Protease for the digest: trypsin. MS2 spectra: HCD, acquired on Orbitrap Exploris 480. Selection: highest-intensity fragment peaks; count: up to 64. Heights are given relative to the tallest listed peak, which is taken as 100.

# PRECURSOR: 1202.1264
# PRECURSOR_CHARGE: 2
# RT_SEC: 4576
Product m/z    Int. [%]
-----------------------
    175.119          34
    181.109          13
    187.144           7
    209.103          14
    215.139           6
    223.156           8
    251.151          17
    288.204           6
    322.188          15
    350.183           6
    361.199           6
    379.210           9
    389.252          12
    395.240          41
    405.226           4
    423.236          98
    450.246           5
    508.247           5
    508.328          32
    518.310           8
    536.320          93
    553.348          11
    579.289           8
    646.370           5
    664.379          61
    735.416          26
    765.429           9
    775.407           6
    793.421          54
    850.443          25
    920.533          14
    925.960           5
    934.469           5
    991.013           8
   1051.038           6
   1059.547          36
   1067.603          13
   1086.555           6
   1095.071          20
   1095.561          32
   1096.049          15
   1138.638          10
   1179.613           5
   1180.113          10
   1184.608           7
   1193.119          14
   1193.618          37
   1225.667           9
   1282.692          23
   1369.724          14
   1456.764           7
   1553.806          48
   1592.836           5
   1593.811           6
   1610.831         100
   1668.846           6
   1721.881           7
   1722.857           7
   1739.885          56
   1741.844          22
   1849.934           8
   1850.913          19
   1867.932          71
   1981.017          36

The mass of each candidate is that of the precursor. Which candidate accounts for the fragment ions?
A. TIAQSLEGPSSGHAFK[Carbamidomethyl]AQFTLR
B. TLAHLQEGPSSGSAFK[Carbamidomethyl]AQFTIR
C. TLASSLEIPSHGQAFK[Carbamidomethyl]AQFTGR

B. The number of matched b and y ions is 16 for A, 26 for B and 6 for C.

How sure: probable, 90%
Explained peaks: 175.119 = y1, 288.204 = y2, 389.252 = y3, 735.416 = y6, 920.533 = y7, 1067.603 = y8, 1138.638 = y9, 1225.667 = y10, 1282.692 = y11, 1369.724 = y12, 1456.764 = y13, 1553.806 = y14, 1610.831 = y15, 1981.017 = y18, 991.013 = y18^2+, 1059.547 = y19^2+, 215.139 = b2, 423.236 = b4, 536.320 = b5, 664.379 = b6, 793.421 = b7, 850.443 = b8, 1668.846 = b16, 1739.885 = b17, 1867.932 = b18, 934.469 = b18^2+, 1593.811 = y15-NH3, 1051.038 = y19-NH3^2+, 1086.555 = y20-NH3^2+, 405.226 = b4-H2O, 518.310 = b5-H2O, 646.370 = b6-H2O, 775.407 = b7-H2O, 1722.857 = b17-NH3, 1849.934 = b18-H2O, 1850.913 = b18-NH3, 925.960 = b18-NH3^2+, 187.144 = a2, 395.240 = a4, 508.328 = a5, 765.429 = a7, 1193.119 = parent-H2O^2+, 1193.618 = parent-NH3^2+, 181.109 = int AH-CO, 209.103 = int AH, 223.156 = int HL-CO, 251.151 = int HL, 322.188 = int LAH, 379.210 = int HLQ, 450.246 = int AHLQ